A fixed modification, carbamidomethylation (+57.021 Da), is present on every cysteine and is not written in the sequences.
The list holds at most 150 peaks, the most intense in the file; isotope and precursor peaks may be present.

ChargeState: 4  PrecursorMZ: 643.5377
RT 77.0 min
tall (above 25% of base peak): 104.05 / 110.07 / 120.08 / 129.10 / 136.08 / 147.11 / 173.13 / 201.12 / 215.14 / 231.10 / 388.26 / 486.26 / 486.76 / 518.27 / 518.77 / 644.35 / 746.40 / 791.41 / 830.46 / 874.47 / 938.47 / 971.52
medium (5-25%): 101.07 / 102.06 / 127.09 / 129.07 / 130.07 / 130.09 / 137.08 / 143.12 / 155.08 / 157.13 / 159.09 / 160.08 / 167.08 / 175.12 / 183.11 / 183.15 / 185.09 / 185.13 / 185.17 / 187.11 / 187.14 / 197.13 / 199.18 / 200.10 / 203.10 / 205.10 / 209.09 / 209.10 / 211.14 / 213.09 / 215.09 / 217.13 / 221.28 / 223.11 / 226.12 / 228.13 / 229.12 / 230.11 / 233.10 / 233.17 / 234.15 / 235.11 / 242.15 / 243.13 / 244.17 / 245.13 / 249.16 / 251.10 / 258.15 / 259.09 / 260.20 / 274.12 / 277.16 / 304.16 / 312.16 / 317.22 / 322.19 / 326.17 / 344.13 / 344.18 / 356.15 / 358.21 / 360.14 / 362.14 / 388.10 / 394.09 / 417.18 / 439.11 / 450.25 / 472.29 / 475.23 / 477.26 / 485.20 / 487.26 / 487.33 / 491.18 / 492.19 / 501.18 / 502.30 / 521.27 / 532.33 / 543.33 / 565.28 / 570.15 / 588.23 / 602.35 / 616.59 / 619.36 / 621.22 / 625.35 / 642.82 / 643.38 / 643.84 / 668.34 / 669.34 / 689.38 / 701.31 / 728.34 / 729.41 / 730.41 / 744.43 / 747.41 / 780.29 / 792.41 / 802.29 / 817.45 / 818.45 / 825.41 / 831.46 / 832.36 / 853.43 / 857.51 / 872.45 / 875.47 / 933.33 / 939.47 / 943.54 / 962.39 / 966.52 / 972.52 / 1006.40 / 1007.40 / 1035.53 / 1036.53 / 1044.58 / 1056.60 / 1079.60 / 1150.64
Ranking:
- TEEPLM(ox)CAYCVTEPGAGSDVAGIK | strong
Calculated mass: 2570.1339 Da; Cleavages seen: 13 of 23; Protein: Medium-chain specific acyl-CoA dehydrogenase, mitochondrial (ACADM, P11310); Position in protein: 150-173; Observed mass: 2570.122 Da
Peak assignments:
y1	147.11
y2	260.20
y3	317.22
y4	388.26
y5	487.33
y5++	244.17
y6	602.35
y7	689.38
y8	746.40
y9	817.45
y10	874.47
y11	971.52
y11++	486.26
b2	231.10
b3	360.14
y1-H2O	129.10
y1-NH3	130.09
y11-H2O++	477.26
b2-H2O	213.09
a2	203.10
internal PGA	226.12
internal VAG	228.13
internal AGI	242.15
internal EEP	356.15
internal PGAGSD	485.20
Imm-E	102.06
Imm-M	104.05
Imm-Y	136.08
Imm-Y isotope	137.08
y11++ isotope	486.76
y11++ 2nd isotope	487.26
y8 isotope	747.41
y9 isotope	818.45
y10 isotope	875.47
y11 isotope	972.52

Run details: Sample organism: Homo sapiens. Recorded for this sample: material: kidney tissue; method: LC-MS/MS, Q Exactive HF. MS/MS fragmentation: HCD.